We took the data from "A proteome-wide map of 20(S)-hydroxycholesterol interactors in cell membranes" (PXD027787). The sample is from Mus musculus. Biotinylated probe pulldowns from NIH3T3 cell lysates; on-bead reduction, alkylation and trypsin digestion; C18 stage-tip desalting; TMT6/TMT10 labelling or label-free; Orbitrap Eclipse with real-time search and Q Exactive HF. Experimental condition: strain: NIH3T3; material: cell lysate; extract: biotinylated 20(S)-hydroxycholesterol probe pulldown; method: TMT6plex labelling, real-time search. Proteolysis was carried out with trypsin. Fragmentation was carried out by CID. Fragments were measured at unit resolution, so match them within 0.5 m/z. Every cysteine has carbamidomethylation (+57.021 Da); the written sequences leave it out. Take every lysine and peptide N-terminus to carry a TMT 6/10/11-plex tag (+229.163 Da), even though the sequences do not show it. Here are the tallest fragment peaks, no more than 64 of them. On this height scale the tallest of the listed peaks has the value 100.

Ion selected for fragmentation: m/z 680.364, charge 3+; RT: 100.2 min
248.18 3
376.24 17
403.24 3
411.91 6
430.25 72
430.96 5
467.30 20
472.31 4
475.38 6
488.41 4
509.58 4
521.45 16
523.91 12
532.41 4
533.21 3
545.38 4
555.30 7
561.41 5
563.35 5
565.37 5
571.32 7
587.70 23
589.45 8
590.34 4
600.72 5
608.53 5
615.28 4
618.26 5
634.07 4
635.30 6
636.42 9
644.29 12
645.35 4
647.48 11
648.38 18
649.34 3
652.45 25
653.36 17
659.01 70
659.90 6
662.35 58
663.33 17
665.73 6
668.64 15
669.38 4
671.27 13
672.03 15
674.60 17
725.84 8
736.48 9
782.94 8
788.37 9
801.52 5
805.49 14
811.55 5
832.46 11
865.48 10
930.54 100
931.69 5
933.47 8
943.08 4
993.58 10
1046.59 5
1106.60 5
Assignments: [(376.24, "y1"), (475.38, "y2"), (589.45, "y3"), (736.48, "y4"), (865.48, "y5"), (993.58, "y6"), (1106.60, "y7"), (521.45, "b2"), (805.49, "b4"), (403.24, "b4++"), (933.47, "b5"), (467.30, "b5++"), (1046.59, "b6"), (523.91, "b6++"), (587.70, "b7++"), (652.45, "b8++"), (725.84, "b9++"), (782.94, "b10++"), (788.37, "b4-NH3"), (832.46, "b11++ or y11-H2O++"), (674.60, "precursor-H2O+++"), (590.34, "y3 iso1")]
Assignment: QYFHQLQEM(+15.99)NVK (confidence 0.99)
Intensity explained: 31%
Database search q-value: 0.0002
Organism: Mus musculus
Neutral mass: 2038.070 Da